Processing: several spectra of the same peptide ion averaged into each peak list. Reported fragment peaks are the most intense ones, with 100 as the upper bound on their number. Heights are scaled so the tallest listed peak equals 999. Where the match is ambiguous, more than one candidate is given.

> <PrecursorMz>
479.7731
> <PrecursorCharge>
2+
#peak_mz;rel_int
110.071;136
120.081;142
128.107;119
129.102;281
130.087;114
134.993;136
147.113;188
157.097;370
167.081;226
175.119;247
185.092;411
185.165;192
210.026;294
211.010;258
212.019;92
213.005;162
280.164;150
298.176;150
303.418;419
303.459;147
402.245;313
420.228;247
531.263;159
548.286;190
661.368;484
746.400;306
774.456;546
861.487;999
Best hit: PSLLQC[+57.0215]LK [very high]
Modified residues: carbamidomethylation on C6 | Molecular formula: C42H75N11O12S | Calculated mass: 957.5317 Da | Order not fixed by the main ion series: C6-L7
Ion assignments: y1 147.113 | y3 420.228 | y4 548.286 | y5 661.368 | y6 774.456 | y7 861.487 | b2 185.092 | b3 298.176 | y1-H2O 129.102 | y1-NH3 130.087 | y4-NH3 531.263 | b2-H2O 167.081 | b3-H2O 280.164 | a2 157.097

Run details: The sample comes from Escherichia coli. The technique used to fragment the peptides was HCD.